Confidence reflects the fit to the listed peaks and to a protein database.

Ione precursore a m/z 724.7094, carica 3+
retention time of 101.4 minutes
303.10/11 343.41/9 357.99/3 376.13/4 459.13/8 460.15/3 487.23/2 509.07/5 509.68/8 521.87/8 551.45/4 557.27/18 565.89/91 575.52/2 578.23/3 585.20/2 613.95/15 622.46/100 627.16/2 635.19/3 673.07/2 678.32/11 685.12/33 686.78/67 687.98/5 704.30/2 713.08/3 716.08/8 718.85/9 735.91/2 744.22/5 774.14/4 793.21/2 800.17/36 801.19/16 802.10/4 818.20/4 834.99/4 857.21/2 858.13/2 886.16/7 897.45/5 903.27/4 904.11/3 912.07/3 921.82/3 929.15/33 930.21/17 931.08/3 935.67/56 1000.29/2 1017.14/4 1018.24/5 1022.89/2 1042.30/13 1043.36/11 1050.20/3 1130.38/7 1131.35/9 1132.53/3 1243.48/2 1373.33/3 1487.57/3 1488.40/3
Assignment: [+229.1629]-WASSLENLLEDPEGVQR (very high)
PTMs: a TMT 6/10/11-plex tag on the N-terminus
Formula: C92[13C]4H151N24[15N]O32
Calculated mass: 2171.1062 Da
Source protein: Regulator of G-protein signaling 10 (Rgs10, Q9CQE5)
Observed mass: 2171.106 Da
Fragment ions: 303.10 = y2; 343.41 = y6^2; 459.13 = y4 or a2; 487.23 = b2; 557.27 = b8-NH3^2 or b8-H2O^2; 565.89 = b8^2; 578.23 = y10^2; 622.46 = b9^2; 635.19 = y11^2; 678.32 = b10-NH3^2 or b10-H2O^2; 685.12 = y6; 686.78 = b10^2; 718.85 = precursor-H2O^3; 744.22 = b11^2; 774.14 = b5; 800.17 = y7; 801.19 = y7 M+1; 857.21 = b13^2; 903.27 = b6; 929.15 = y8; 930.21 = y8 M+1; 935.67 = b15^2; 1000.29 = b7-NH3; 1042.30 = y9; 1043.36 = y9 M+1; 1130.38 = b8; 1243.48 = b9; 1487.57 = b11; 1488.40 = b11 M+1

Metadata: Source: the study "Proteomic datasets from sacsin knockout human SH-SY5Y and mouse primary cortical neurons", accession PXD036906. In terms of species, the sample is from Mus musculus. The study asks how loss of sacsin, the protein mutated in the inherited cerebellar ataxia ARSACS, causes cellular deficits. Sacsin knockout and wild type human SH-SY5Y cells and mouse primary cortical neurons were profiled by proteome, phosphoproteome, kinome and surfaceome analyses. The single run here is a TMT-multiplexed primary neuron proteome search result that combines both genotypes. Proteolysis: trypsin. Precursors were fragmented using CID. Fragments were measured at unit resolution, so match them within 0.5 m/z.